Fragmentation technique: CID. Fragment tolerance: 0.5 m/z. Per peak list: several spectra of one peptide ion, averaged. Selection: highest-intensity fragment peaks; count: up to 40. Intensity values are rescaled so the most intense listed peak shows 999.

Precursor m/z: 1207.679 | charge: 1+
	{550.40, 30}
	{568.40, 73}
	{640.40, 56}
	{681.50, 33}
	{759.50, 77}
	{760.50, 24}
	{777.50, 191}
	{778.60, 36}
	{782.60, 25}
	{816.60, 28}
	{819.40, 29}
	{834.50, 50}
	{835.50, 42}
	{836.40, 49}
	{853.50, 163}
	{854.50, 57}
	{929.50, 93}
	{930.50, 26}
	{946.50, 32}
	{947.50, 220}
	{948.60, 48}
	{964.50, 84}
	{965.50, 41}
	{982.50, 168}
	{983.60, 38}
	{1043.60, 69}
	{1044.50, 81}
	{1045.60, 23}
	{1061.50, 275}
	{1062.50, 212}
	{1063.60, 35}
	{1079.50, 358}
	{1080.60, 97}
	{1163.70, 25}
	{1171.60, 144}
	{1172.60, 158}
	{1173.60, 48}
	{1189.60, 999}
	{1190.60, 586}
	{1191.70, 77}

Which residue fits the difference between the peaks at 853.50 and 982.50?
Here the gap is 129.00, a match for glutamate (E) with its residue mass of 129.04.

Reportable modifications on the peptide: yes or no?
Nope.

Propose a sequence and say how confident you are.
KPEATLHGLNK
Probability: 99%

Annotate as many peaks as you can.
777.50 b7; 778.60 b7 isotope; 853.50 y8; 854.50 y8 isotope; 929.50 b9-H2O; 930.50 b9-H2O isotope; 947.50 b9; 948.60 b9 isotope; 964.50 y9-H2O; 965.50 y9-H2O isotope; 982.50 y9; 983.60 y9 isotope; 1043.60 b10-H2O; 1061.50 b10 or y10-H2O; 1079.50 y10; 1080.60 y10 isotope; 1189.60 prec-H2O

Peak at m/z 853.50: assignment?
At m/z 853.50 the ion is y8, which denotes the last 8 residues (ATLHGLNK), charge 1+.